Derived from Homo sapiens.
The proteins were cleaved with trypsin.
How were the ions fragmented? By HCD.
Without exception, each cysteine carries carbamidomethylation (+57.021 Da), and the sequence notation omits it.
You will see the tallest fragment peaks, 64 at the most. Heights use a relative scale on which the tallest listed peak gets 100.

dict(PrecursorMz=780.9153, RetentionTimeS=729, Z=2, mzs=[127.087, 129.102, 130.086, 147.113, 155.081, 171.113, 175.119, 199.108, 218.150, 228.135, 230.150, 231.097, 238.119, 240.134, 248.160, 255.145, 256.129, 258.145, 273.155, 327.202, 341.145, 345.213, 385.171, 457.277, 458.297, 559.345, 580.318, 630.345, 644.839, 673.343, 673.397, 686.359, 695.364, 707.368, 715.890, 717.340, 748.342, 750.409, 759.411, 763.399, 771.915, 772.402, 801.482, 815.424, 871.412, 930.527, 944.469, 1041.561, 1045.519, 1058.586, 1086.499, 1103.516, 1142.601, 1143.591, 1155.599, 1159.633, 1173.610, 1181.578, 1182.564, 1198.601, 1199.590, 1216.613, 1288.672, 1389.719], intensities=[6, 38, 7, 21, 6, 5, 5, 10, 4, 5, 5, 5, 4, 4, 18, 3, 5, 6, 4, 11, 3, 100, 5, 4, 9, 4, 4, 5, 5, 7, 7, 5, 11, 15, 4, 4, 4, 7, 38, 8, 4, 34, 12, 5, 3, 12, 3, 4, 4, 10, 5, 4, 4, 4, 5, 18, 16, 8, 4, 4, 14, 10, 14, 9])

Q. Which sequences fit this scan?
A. [+43.0058]-KTETQEKNTLPTK (near certain, 99%)

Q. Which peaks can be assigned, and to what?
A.
mz,ion
129.102,y(1)-H2O
130.086,y(1)-NH3
147.113,y(1)
171.113,internal PT-CO
199.108,internal PT
230.150,y(2)-H2O
231.097,internal TE
240.134,internal EK-H2O
248.160,y(2)
255.145,b(2)-H2O
256.129,b(2)-NH3
258.145,internal EK
273.155,b(2)
327.202,y(3)-H2O
345.213,y(3)
385.171,b(3)-NH3
457.277,internal KNTL
458.297,y(4)
559.345,y(5)
580.318,y(10)++
644.839,y(11)++
686.359,y(12)-H2O++
695.364,y(12)++
771.915,parent-H2O++
772.402,parent-NH3++
801.482,y(7)
871.412,b(7)-NH3
930.527,y(8)
1041.561,y(9)-NH3
1058.586,y(9)
1086.499,b(9)-NH3
1142.601,y(10)-NH3
1159.633,y(10)
1198.601,b(10)-H2O
1199.590,b(10)-NH3
1216.613,b(10)
1288.672,y(11)
1389.719,y(12)

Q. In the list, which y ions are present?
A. y1, y2, y3, y4, y5, y7, y8, y9, y10, y11 and y12.

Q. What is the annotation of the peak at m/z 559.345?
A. It is y(5) at m/z 559.345: the last 5 residues (TLPTK), charge 1+.

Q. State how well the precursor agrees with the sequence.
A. The theoretical m/z is 780.9150, which gives an error of +0.3 ppm.